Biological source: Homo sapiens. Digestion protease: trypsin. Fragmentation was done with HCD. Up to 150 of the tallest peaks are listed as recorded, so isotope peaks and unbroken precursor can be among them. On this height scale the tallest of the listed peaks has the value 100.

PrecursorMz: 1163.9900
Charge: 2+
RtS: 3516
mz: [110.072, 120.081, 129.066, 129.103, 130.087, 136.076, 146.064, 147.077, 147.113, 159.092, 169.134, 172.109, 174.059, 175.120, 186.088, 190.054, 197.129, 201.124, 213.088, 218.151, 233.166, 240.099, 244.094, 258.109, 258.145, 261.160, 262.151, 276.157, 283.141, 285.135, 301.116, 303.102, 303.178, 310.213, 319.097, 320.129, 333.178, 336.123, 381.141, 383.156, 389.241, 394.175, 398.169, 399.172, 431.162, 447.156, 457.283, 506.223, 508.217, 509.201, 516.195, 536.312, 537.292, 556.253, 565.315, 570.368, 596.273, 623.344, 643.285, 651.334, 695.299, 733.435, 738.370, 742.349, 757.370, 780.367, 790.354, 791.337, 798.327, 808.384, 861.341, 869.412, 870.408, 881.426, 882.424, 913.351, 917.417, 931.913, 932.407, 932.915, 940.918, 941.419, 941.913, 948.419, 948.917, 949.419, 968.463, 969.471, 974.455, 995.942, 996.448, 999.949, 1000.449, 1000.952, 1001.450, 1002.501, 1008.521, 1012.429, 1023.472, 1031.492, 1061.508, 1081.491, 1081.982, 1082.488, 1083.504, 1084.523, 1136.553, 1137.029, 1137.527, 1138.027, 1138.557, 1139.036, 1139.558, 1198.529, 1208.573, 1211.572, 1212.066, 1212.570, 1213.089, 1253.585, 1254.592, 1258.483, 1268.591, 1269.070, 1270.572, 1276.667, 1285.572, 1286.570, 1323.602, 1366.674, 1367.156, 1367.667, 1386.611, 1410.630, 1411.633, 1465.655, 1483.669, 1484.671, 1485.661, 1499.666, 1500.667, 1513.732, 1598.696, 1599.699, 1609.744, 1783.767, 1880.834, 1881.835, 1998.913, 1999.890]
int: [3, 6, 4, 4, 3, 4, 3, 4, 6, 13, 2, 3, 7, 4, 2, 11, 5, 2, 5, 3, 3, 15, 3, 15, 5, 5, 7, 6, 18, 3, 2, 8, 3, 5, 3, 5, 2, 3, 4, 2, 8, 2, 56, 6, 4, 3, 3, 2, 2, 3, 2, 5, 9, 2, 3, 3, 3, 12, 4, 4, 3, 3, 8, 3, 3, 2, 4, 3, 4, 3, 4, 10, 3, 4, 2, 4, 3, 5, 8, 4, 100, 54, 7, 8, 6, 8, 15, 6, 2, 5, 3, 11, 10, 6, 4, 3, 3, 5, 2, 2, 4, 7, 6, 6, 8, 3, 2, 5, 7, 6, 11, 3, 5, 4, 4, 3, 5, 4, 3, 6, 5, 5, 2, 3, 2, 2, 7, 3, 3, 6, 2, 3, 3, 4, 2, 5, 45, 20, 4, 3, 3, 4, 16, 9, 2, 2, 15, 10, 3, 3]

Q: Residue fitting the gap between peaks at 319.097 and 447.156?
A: They sit 128.059 apart, and that matches glutamine (Q) (residue mass 128.059).

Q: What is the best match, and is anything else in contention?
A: (ac)-M(ox)EQPGQDPTSDDVMDSFLEK [near certain, 99%]

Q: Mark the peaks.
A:
m/z 147.113: y1+
m/z 276.157: y2+
m/z 389.241: y3+
m/z 536.312: y4+
m/z 623.344: y5+
m/z 738.370: y6+
m/z 869.412: y7+
m/z 1083.504: y9+
m/z 1198.529: y10+
m/z 1285.572: y11+
m/z 643.285: y11++
m/z 1386.611: y12+
m/z 1483.669: y13+
m/z 1598.696: y14+
m/z 1783.767: y16+
m/z 1880.834: y17+
m/z 940.918: y17++
m/z 190.054: b1+
m/z 319.097: b2+
m/z 447.156: b3+
m/z 129.103: y1-H2O+
m/z 130.087: y1-NH3+
m/z 258.145: y2-H2O+
m/z 1465.655: y13-H2O+
m/z 791.337: y14-NH3++
m/z 931.913: y17-H2O++
m/z 932.407: y17-NH3++
m/z 995.942: y18-H2O++
m/z 383.156: b3-CH4SO+
m/z 186.088: int GQ
m/z 213.088: int DP
m/z 233.166: int FL-CO
m/z 240.099: int EQ-H2O
m/z 244.094: int QD
m/z 258.109: int EQ
m/z 261.160: int FL
m/z 283.141: int QPG
m/z 301.116: int GQD
m/z 398.169: int PGQD
m/z 516.195: int PTSDD
m/z 596.273: int PGQDPT
m/z 120.081: imm(F)
m/z 399.172: int PGQD isotope
m/z 870.408: y7+ isotope
m/z 932.915: y17-NH3++ isotope
m/z 941.419: y17++ isotope
m/z 941.913: y17++ 2nd isotope
m/z 996.448: y18-H2O++ isotope
m/z 1286.570: y11+ isotope
m/z 1484.671: y13+ isotope
m/z 1599.699: y14+ isotope
m/z 1881.835: y17+ isotope

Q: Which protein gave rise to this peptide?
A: Tetratricopeptide repeat protein 4 (TTC4, O95801), residues 1 to 20.

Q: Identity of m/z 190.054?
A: The ion at m/z 190.054 is b1+, corresponding to the first residue (M), charge 1+.